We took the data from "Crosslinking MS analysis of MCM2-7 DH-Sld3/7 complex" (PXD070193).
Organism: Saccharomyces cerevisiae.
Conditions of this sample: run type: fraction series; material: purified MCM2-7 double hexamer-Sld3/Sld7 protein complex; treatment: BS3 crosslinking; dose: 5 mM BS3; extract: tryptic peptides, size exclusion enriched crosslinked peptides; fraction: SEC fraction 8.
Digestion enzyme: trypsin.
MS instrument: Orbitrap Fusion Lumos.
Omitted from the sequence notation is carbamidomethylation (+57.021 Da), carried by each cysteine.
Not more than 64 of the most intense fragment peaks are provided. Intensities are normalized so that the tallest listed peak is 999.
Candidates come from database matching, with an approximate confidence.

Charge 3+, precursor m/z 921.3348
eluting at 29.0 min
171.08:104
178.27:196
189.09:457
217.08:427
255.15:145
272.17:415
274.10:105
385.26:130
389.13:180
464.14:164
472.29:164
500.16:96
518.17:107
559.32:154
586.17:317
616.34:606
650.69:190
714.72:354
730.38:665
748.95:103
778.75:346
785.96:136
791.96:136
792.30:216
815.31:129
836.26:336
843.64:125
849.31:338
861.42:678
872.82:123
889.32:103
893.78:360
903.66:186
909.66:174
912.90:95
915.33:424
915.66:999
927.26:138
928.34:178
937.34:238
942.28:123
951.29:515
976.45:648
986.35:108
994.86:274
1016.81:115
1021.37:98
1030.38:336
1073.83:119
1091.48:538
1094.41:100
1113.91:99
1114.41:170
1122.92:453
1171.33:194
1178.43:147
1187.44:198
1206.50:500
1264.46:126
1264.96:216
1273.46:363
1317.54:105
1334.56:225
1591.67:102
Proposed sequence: SEGDEGQADEDEQQDDDMNGSSLPR + a calcium ion in place of two protons (+37.947 Da) (site open)
P(correct): 90%
Not ruled out: none close
Source protein: DNA replication licensing factor MCM6 (MCM6, P53091)
Protein positions: 206-230
Fragment assignments:
- y2, 272.17
- y3, 385.26
- y4, 472.29
- y5, 559.32
- y6, 616.34
- y7, 730.38
- y8, 861.42
- y9, 976.45
- y10, 1091.48
- y11, 1206.50
- y12, 1334.56
- y14, 1591.67
- y15++, 872.82
- y16++, 937.34
- y17++, 994.86
- y18++, 1030.38
- y19++, 1094.41
- y20++, 1122.92
- y21++, 1187.44
- y23++, 1273.46
- y23+++, 849.31
- b2, 217.08
- b3, 274.10
- b4, 389.13
- b5, 518.17
- b9, 889.32
- b11, 1171.33
- y2-NH3, 255.15
- y12-NH3, 1317.54
- y16-H2O++, 928.34
- y17-NH3++, 986.35
- y18-H2O++, 1021.37
- y20-H2O++, 1113.91
- y20-NH3++, 1114.41
- y21-H2O++, 1178.43
- y23-H2O++, 1264.46
- y23-NH3++, 1264.96
- b5-H2O, 500.16
- a2, 189.09
- precursor-H2O+++, 915.33
- precursor-NH3+++, 915.66